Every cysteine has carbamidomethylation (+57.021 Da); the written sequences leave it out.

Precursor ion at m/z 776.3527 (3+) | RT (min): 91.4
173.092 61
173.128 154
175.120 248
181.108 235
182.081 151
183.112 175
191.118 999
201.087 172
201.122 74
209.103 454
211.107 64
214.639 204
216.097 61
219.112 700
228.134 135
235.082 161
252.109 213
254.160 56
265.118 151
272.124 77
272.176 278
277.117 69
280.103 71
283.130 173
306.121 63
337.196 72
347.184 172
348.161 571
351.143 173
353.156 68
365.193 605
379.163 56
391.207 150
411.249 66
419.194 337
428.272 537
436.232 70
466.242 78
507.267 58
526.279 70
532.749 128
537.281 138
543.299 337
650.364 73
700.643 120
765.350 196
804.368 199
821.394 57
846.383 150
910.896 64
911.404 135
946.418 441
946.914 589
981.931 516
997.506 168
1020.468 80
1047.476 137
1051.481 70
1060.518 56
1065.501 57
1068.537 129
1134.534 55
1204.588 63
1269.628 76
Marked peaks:
| m/z | ion |
|---|---|
| 175.120 | y1 +R |
| 272.176 | y2 +P |
| 428.272 | y3 +R |
| 214.639 | y3(2+) |
| 543.299 | y4 +D |
| 821.394 | y6 +YD |
| 532.749 | y8(2+) +GW |
| 846.383 | y13(2+) |
| 910.896 | y14(2+) +E |
| 946.418 | y15(2+) +A |
| 981.931 | y16(2+) +A |
| 700.643 | y17(3+) +H |
| 228.134 | b2 +LN |
| 365.193 | b3 +H |
| 436.232 | b4 +A |
| 507.267 | b5 +A |
| 1047.476 | b9 |
| 1134.534 | b10 +S |
| 254.160 | y2-H2O |
| 411.249 | y3-NH3 |
| 526.279 | y4-NH3 |
| 804.368 | y6-NH3 |
| 211.107 | b2-NH3 |
| 347.184 | b3-H2O |
| 348.161 | b3-NH3 |
| 337.196 | a3 |
| 173.092 | internal AE-CO |
| 181.108 | internal HA-CO |
| 201.087 | internal AE |
| 209.103 | internal HA |
| 252.109 | internal NH |
| 272.124 | internal AAE |
| 911.404 | y14(2+)+i |
| 946.914 | y15(2+)+i |
Interpretation: LNHAAEYFTSEGWYDDRPR
Est. probability: 99%
Modified residues: none
Formula: C104H143N29O33
Mass error: -1.7 ppm
Share of listed intensity explained: 60%
Bond coverage: 13 of 18
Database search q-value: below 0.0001
From protein: 1,4-alpha-glucan-branching enzyme 1, chloroplastic/amyloplastic (LOC100785968, I1NAK9)
Position in protein: 809-827
Neutral mass: 2326.036 Da
Residues whose order the peaks leave open: L1-N2, Y7-T9, G12-W13, Y14-D15

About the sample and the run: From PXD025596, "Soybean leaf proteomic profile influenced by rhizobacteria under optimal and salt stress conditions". The sample originates from Glycine max. Recorded for this sample: material: leaf; setting: growth chamber, vermiculite; time: 28 days after planting. Proteolysis was carried out with trypsin. Instrument of acquisition: Q Exactive HF.